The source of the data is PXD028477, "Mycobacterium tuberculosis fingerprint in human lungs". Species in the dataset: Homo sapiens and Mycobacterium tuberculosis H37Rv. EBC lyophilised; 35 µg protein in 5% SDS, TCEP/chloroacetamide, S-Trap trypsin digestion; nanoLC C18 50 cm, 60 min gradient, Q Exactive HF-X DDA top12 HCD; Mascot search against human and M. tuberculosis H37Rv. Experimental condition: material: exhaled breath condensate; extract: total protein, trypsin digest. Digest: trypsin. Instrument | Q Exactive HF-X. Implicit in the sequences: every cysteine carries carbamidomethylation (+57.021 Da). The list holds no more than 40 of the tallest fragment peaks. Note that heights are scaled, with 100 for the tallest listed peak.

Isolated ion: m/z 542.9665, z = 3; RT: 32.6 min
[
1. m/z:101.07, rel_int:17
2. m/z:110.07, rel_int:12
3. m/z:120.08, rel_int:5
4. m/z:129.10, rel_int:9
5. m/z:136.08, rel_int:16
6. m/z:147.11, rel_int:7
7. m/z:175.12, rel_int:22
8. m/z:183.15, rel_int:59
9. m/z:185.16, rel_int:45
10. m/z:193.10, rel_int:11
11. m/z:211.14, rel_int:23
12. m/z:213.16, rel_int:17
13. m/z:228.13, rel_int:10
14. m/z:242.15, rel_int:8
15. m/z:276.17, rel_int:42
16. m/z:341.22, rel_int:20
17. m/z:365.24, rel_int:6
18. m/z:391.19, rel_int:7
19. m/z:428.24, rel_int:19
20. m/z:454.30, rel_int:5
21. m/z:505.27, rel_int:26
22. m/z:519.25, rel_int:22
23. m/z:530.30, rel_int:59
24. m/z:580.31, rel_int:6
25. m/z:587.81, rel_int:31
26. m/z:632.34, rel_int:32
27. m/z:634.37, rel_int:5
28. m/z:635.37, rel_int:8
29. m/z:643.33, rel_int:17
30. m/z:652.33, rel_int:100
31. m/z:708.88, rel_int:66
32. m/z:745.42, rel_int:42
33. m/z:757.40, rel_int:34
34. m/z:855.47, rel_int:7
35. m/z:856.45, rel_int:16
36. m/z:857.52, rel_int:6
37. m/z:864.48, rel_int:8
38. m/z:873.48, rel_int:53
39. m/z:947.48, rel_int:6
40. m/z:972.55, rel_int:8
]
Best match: IPIEDGSGEVVLS[+27.9949]RK, 0.65; alternatively IPIEDGS[+27.9949]GEVVLSRK, 0.20; alternatively other, 0.15
Too few site-determining ions to place the modification firmly.
Protein: Complement C3 (C3, P01024); Taxon: Homo sapiens
Explained peaks, assuming the first: y1 = 147.11 | y6(2+) = 365.24 | y10(2+) = 530.30 | y11(2+) = 587.81 | y12(2+) = 652.33 | y13(2+) = 708.88 | y14(2+) = 757.40 | y14(3+) = 505.27 | b2 = 211.14 | y1-18 = 129.10 | y12-18(2+) = 643.33 | a2 = 183.15 | int VL-28 = 185.16 | int VL = 213.16